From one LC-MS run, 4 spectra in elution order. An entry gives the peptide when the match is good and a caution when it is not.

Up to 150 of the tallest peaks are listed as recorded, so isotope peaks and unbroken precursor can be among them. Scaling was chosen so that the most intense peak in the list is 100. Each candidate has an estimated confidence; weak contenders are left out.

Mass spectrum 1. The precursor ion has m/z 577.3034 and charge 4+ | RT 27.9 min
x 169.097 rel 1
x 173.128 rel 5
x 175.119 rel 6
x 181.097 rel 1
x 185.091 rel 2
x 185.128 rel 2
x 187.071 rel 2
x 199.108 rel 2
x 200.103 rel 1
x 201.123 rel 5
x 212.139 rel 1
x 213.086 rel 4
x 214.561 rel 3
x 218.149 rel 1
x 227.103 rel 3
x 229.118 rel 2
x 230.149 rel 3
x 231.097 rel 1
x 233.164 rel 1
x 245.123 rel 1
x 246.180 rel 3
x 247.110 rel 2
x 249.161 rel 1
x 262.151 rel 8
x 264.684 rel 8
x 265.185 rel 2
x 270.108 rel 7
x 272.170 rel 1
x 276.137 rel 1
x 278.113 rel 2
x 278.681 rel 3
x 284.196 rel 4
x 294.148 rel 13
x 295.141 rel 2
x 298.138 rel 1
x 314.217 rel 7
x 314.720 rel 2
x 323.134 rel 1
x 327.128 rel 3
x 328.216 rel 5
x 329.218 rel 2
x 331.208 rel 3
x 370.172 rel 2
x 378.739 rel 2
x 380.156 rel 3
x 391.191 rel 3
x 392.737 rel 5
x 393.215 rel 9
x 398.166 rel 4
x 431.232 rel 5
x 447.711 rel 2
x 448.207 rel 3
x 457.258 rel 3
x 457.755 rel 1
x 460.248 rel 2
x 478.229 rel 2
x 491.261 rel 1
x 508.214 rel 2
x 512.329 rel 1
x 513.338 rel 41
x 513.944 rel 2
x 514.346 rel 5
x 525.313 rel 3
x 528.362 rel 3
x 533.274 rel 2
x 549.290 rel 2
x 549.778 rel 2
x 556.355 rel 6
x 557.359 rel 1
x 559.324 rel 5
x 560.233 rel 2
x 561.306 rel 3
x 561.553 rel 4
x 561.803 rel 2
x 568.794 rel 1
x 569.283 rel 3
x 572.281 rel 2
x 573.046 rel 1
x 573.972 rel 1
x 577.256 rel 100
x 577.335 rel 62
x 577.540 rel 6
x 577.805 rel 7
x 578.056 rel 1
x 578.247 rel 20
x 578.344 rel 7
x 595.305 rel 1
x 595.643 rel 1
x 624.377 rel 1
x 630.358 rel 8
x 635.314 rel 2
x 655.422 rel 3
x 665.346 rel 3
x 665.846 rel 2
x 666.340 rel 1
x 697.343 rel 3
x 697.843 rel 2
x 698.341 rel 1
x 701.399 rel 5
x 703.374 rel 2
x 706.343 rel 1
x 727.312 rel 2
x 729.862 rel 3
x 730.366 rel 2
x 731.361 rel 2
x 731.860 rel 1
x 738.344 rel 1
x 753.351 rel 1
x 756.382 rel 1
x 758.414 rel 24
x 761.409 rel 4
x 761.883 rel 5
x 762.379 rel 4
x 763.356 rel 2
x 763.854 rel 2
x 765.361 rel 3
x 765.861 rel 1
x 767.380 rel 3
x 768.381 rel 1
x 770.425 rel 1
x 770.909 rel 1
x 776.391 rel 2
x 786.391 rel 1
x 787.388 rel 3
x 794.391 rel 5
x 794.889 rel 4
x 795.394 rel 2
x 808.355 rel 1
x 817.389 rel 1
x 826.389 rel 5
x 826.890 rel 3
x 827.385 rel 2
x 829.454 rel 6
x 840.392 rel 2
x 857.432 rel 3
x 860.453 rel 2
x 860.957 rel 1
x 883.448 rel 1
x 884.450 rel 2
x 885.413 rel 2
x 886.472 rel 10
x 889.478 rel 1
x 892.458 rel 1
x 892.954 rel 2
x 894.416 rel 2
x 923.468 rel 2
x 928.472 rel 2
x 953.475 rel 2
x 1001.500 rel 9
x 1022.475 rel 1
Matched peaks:
y2 +VK	246.180
y4++ +YN	262.151
y6 +PM[+15.9949]	767.380
y12++	697.343
y14++ +EE	826.389
b5	556.355
b5++	278.681
b6 +V	655.422
b6++	328.216
b7++ +E	392.737
b8++ +E	457.258
b14++	770.425
b14+++	513.944
b16++ +PM[+15.9949]	892.458
b16+++	595.305
y6-CH4SO	703.374
y12-CH4SO++	665.346
y13-NH3++	753.351
y14-CH4SO++	794.391
y14-H2O++	817.389
b14-H2O++	761.409
b16-H2O++	883.448
a5	528.362
precursor-CH4SO++++	561.306
precursor-NH3++++	573.046
b5 isotope	557.359
precursor-CH4SO++++ isotope	561.553
precursor-CH4SO++++ 2nd isotope	561.803
b16+++ isotope	595.643
y12-CH4SO++ isotope	665.846
y12++ isotope	697.843
y12++ 2nd isotope	698.341
y6 isotope	768.381
y14-CH4SO++ isotope	794.889
y14-CH4SO++ 2nd isotope	795.394
y14++ isotope	826.890
y14++ 2nd isotope	827.385
b16++ isotope	892.954
Interpretation: KR[+14.0157]GTVVEETNRPGTPM[+15.9949]YNVK - 20%; else K[+14.0157]RGTVVEETNRPGTPM[+15.9949]YNVK - 15%
The peaks do not settle the modification site.

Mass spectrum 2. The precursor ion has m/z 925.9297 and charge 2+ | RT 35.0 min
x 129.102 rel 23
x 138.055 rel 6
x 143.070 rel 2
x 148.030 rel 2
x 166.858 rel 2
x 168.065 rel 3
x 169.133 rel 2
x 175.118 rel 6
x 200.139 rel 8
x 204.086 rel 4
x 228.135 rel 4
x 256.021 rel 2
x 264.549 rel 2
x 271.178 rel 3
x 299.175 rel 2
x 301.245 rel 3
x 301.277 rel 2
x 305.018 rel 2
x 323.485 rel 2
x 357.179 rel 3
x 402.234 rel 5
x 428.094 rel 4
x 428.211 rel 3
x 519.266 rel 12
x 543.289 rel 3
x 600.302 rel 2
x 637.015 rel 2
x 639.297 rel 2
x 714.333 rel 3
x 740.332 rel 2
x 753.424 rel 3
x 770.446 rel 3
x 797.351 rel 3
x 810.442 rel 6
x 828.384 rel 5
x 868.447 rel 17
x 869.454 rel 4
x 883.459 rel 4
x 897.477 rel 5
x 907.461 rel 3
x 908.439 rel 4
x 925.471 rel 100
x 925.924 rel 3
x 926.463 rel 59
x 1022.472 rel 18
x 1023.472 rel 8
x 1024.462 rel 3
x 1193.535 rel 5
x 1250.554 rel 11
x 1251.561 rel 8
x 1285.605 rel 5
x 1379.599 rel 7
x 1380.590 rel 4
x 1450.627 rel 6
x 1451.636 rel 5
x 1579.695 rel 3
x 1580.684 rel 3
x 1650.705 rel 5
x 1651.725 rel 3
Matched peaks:
y1 +R	175.118
y4 +GTW	519.266
y6 +YD	797.351
y8 +PQ	1022.472
y10 +GN	1193.535
y11 +G	1250.554
y12 +E	1379.599
y13 +A	1450.627
y14 +E	1579.695
y15 +A	1650.705
b2 +AK	200.139
b3 +A	271.178
b6 +EAE	600.302
b8 +GG	714.333
b9 +N	828.384
b7-H2O	639.297
y8 isotope	1023.472
y11 isotope	1251.561
y13 isotope	1451.636
Interpretation: AKAEAEGGNPQYDGTWR selected as M+1 - 99%
Explained intensity: 28%
Source protein: glutamate--tRNA ligase (PANT1444_LOCUS14954, A0A7S0EZM0)

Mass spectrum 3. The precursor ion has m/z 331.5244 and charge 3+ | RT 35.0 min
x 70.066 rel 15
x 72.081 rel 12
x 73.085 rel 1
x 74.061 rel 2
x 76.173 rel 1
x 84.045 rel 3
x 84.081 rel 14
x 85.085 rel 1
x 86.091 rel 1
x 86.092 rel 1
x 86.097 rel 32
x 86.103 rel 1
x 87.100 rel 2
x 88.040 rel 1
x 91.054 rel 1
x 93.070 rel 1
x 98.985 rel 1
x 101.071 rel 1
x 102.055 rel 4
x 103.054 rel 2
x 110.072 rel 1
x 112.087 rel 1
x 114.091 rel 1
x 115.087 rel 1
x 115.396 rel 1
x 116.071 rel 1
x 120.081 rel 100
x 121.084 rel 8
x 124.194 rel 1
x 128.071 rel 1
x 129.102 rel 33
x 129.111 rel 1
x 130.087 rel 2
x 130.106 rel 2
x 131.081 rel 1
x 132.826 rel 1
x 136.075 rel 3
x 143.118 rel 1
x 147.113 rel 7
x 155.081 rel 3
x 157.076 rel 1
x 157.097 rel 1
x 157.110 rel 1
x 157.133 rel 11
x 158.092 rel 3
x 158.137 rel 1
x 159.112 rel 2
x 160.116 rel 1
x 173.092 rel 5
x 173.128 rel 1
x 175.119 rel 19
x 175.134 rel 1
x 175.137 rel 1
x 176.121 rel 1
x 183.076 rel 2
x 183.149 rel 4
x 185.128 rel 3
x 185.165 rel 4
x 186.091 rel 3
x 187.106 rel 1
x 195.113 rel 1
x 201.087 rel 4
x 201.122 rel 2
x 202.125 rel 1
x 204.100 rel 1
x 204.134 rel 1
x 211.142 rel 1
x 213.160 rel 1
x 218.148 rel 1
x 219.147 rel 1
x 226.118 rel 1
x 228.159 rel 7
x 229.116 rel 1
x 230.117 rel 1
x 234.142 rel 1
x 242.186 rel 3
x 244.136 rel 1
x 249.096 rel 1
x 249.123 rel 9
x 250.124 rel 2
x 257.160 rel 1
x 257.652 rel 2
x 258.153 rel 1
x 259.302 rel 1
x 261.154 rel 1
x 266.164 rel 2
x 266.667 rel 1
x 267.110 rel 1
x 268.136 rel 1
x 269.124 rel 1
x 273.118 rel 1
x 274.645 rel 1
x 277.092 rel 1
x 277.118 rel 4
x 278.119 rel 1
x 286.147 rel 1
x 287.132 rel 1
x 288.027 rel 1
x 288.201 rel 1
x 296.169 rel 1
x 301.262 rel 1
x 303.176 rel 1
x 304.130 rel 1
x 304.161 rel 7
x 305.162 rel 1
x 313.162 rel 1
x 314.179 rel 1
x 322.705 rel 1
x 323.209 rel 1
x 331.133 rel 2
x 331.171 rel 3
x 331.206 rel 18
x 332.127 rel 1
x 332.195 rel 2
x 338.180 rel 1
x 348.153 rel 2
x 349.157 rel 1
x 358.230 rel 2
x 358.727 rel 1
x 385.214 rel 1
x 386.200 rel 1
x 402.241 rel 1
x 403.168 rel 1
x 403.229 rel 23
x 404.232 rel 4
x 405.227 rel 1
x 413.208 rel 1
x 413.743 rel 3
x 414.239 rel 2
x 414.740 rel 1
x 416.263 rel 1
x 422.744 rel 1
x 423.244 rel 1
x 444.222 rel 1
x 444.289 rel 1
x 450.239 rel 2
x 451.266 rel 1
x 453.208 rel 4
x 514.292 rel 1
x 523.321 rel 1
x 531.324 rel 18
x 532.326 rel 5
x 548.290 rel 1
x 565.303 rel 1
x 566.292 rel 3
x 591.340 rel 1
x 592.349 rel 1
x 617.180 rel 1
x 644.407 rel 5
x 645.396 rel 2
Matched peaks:
y1 +R	175.119
y2 +E	304.161
y3 +V	403.229
y4 +K	531.324
y4++	266.164
y5 +L	644.407
y5++	322.705
y6++ +A	358.230
y7++ +E	422.744
b2 +FE	277.118
b3 +A	348.153
y1-NH3	158.092
y2-H2O	286.147
y2-NH3	287.132
y3-NH3	386.200
y4-NH3	514.292
y4-H2O++	257.160
y4-NH3++	257.652
y7-H2O++	413.743
a2	249.123
int AL-CO	157.133
int EA-CO	173.092
int EA-H2O	183.076
int AL	185.128
int EA	201.087
int VE-CO	201.122
int VE	229.116
int LK	242.186
imm(V)	72.081
imm(E-H2O)	84.045
imm(K-NH3)	84.081
imm(L/I)	86.097
imm(E)	102.055
imm(R-NH3)	112.087
imm(F)	120.081
imm(V) isotope	73.085
imm(K-NH3) isotope	85.085
imm(L/I) isotope	87.100
imm(F) isotope	121.084
int AL-CO isotope	158.137
y1 isotope	176.121
a2 isotope	250.124
y4-NH3++ isotope	258.153
y4++ isotope	266.667
b2 isotope	278.119
y2 isotope	305.162
y5++ isotope	323.209
b3 isotope	349.157
y3 isotope	404.232
y7++ isotope	423.244
y4 isotope	532.326
Interpretation: FEALKVER selected as M+1 - 99%
Explained intensity: 65%
Source protein: Polyadenylate-binding protein (PANT1444_LOCUS11531, A0A7S0ETD6)

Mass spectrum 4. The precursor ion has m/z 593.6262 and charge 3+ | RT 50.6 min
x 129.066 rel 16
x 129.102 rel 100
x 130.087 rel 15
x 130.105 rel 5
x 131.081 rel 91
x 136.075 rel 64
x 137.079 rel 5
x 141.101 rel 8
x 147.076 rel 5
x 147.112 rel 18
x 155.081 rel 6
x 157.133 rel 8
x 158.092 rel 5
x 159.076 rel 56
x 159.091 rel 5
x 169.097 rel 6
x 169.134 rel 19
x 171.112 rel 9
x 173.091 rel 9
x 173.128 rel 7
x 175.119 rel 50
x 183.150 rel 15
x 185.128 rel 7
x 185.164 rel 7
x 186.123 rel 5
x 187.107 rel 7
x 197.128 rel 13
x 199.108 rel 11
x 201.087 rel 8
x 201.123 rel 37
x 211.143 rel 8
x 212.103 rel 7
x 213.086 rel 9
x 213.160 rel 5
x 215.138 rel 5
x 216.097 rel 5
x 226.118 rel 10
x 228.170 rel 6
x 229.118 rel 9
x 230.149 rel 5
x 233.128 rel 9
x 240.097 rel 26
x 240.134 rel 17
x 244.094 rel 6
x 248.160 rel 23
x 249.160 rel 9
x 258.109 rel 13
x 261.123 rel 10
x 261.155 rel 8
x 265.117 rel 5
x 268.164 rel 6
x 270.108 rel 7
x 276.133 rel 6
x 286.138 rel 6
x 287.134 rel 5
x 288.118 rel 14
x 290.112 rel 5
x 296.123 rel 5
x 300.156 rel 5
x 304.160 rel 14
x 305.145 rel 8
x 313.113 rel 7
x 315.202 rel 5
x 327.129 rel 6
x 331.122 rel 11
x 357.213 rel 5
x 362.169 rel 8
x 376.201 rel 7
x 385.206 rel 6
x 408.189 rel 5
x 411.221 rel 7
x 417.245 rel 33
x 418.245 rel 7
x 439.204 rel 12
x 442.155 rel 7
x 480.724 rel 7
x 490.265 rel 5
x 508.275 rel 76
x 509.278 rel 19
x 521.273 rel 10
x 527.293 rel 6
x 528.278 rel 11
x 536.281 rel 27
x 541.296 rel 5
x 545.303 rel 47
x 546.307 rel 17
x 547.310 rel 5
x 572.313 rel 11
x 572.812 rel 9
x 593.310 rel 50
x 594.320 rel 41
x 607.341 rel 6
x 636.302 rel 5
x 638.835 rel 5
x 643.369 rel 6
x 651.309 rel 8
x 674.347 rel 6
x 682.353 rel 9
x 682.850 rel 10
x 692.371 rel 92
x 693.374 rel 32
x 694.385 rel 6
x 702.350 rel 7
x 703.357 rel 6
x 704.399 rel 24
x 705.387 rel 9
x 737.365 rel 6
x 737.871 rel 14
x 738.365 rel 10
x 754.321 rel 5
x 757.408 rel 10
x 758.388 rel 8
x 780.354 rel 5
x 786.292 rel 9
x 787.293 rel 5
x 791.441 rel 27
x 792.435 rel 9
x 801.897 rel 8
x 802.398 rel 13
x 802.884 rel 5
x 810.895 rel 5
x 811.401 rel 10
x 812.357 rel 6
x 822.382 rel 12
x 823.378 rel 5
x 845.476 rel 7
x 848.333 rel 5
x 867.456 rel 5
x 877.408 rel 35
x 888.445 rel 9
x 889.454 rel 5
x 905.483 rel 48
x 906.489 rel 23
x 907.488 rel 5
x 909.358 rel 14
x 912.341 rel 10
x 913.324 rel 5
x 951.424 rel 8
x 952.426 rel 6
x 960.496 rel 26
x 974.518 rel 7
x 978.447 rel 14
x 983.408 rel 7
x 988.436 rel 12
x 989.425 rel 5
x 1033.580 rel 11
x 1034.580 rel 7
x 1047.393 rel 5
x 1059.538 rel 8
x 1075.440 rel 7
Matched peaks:
y1 +R	175.119
y3 +VE[+14.0157]	417.245
y4 +Q	545.303
y5 +F	692.371
y6 +V	791.441
y7 +N	905.483
y8 +K	1033.580
y10++ +DQ	638.835
y11++ +S	682.353
b3 +SGE[+14.0157]	288.118
b9	988.436
b14++	802.884
y1-NH3	158.092
y4-H2O	527.293
y4-NH3	528.278
y9-H2O++	572.313
y12-NH3++	737.871
b3-H2O	270.108
int QSD-H2O	313.113
int QSD	331.122
y3 isotope	418.245
y4 isotope	546.307
y4 2nd isotope	547.310
y9-H2O++ isotope	572.812
y11++ isotope	682.850
y5 isotope	693.374
y7 isotope	906.489
y7 2nd isotope	907.488
y8 isotope	1034.580
Interpretation: SGE[+14.0157]QSDQKNVFQVE[+14.0157]R - 60%

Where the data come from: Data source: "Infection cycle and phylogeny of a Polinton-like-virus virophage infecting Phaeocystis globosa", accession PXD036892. The study isolates and characterises a virophage (PgVV-14T) that co-infects the alga Phaeocystis globosa together with the giant virus PgV-14T. Proteomics was done on purified viral particles, a virophage-only lysate, and infected versus control cells at early, middle and late infection (4, 6 and 8 h). Enzyme used for proteolysis: trypsin. Fragmentation type: HCD.